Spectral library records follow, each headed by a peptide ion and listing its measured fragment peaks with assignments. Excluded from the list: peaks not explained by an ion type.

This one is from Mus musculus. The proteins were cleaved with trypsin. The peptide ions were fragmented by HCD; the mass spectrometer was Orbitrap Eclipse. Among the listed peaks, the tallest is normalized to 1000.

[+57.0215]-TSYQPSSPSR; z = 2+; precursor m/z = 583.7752
84.044 = 43 <imm Q-NH3>
101.070 = 67 <imm Q>
131.081 = 111 <a1>
136.075 = 353 <imm Y>
157.097 = 49 <internal PS-CO>
159.076 = 37 <b1>
175.118 = 87 <y1>
185.091 = 29 <internal PS>
218.113 = 116 <a2>
228.097 = 152 <b2-H2O>
246.108 = 179 <b2>
292.128 = 92 <internal YQ>
315.662 = 29 <y6^2>
342.179 = 36 <y3-NH3>
359.205 = 40 <y3>
369.173 = 28 <internal PSSP>
370.686 = 27 <y7-H2O^2>
391.161 = 55 <b3-H2O>
409.169 = 33 <b3>
446.238 = 40 <y4>
533.266 = 40 <y5>
574.762 = 35 <prec-H2O^2>
612.312 = 30 <y6-H2O>
613.294 = 33 <y6-NH3>
630.320 = 1000 <y6>
741.353 = 97 <y7-NH3>
758.378 = 206 <y7>
921.439 = 353 <y8>
1008.476 = 111 <y9>
Match confidence: good, 85%